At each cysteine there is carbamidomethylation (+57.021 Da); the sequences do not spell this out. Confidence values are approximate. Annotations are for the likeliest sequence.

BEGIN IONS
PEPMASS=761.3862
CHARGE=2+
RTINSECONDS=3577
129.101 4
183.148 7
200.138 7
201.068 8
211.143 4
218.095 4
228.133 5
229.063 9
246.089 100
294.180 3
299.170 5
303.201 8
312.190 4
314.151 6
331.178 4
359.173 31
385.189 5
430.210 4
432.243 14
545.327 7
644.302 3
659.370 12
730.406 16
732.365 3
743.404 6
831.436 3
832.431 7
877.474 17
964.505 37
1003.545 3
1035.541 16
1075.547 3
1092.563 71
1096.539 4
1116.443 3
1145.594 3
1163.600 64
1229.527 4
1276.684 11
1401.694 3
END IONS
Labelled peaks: {"y3": 303.201, "y4": 432.243, "y5": 545.327, "y6": 659.370, "y7": 730.406, "y8": 877.474, "y9": 964.505, "y10": 1035.541, "y11": 1092.563, "y12": 1163.600, "y13": 1276.684, "b2": 246.089, "b3": 359.173, "b4": 430.210, "y1-H2O": 129.101, "y12-H2O": 1145.594, "b2-NH3": 229.063, "a2": 218.095, "a3": 331.178, "internal-NI-CO": 200.138, "internal-NI": 228.133, "internal-NIA": 299.170}
Peptide call: MNIAGASFANIEGVK
Confidence: near certain, 99%
Runners-up: none in contention
Modifications: none | Calculated mass: 1520.7657 Da | Matched intensity: 85% | Bonds covered: 11 of 14 | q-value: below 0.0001 | Measured neutral mass: 1520.758 Da

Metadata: The peptides come from proteins digested with trypsin. Run on Orbitrap Fusion Lumos, fragmented with HCD.